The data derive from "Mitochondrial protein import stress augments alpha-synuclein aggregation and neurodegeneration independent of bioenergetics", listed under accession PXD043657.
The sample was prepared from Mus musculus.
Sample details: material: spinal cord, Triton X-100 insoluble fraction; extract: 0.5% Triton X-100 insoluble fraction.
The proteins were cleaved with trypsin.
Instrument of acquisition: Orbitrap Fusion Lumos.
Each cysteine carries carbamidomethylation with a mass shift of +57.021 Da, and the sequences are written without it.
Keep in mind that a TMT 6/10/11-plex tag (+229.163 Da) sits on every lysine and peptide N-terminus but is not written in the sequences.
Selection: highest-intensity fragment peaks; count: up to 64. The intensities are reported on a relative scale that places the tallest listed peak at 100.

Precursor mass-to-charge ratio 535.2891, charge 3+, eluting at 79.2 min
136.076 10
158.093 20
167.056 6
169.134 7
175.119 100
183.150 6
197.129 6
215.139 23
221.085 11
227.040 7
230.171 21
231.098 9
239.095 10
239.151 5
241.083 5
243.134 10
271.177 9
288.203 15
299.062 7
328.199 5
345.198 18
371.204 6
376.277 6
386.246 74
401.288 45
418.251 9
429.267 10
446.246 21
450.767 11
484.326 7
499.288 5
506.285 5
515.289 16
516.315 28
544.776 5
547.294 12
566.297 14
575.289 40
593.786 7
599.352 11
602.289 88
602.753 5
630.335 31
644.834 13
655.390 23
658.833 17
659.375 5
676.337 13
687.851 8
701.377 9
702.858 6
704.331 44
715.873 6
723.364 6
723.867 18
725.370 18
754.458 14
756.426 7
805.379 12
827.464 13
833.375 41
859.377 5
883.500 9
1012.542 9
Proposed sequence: DTEEEVRDIIR (99%)
Modified residues: only the fixed ones
Monoisotopic mass: 1602.8416 Da
Explained intensity: 73%
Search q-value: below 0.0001
Protein: Ryanodine receptor 2 (Ryr2, E9Q401)
Residues: 3499-3509
Organism: Mus musculus
Neutral mass: 1602.845 Da
Assignments: y1 = 175.119, b8(2+) = 602.289, y6(2+) = 386.246, y3 = 401.288, b4 = 704.331, b5 = 833.375, b3 = 575.289, y10(2+) = 630.335, y4 = 516.315, y5-NH3 = 655.390, b2 = 446.246, tag ion = 230.171, y1-NH3 = 158.093, b1 = 345.198, b9(2+) = 658.833, y8(2+) = 515.289, y2 = 288.203, y6-NH3 = 754.458, a4 = 676.337, a5 = 805.379, a3 = 547.294, y7(2+) = 450.767, a2 = 418.251, y8-NH3 = 1012.542, y2-NH3 = 271.177, y7-NH3 = 883.500, internal-TE = 231.098, internal-VRD = 371.204, b7(2+) = 544.776, y4-NH3 = 499.288, y5-NH3(2+) = 328.199, y8-H2O(2+) = 506.285